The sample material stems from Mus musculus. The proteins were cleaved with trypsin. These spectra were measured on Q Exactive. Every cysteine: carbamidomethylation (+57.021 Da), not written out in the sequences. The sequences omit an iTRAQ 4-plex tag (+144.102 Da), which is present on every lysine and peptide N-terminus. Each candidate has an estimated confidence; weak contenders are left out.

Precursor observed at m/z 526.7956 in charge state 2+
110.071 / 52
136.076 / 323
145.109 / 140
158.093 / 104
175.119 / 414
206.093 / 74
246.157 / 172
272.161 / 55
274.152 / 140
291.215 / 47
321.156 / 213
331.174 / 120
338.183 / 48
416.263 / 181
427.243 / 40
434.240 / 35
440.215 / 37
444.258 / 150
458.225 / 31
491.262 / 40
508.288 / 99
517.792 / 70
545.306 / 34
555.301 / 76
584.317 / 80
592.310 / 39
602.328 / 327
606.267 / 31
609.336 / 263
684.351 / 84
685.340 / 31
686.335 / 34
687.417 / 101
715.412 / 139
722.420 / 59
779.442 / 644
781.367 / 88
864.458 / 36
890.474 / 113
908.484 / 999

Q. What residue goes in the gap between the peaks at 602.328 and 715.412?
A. For a gap of 113.084, the match is leucine or isoleucine (L/I), with residue mass 113.084.

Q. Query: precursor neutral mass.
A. Result 1051.577 Da; calc: (m/z − 1.00728) × 2.

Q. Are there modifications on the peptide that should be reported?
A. None to report.

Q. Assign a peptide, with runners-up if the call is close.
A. EGITGLYR
Assignment confidence: very high

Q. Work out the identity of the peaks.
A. 136.076 is imm. Y | 145.109 is cleaved tag | 158.093 is y1-NH3 | 175.119 is y1 | 246.157 is a1 | 272.161 is int(GIT) | 274.152 is b1 | 321.156 is y2-NH3 | 331.174 is b2 | 338.183 is y2 | 416.263 is a3 | 434.240 is y3-NH3 | 444.258 is b3 | 491.262 is y4-NH3 | 508.288 is y4 | 517.792 is precursor-H2O^2 | 545.306 is b4 | 584.317 is b5-H2O | 592.310 is y5-NH3 | 602.328 is b5 | 609.336 is y5 | 687.417 is a6 | 715.412 is b6 | 722.420 is y6 | 779.442 is y7

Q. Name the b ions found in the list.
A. b1, b2, b3, b4, b5 and b6.

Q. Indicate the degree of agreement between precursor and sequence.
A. Computed m/z 526.7965, giving -1.7 ppm error.

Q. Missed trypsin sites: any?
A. None.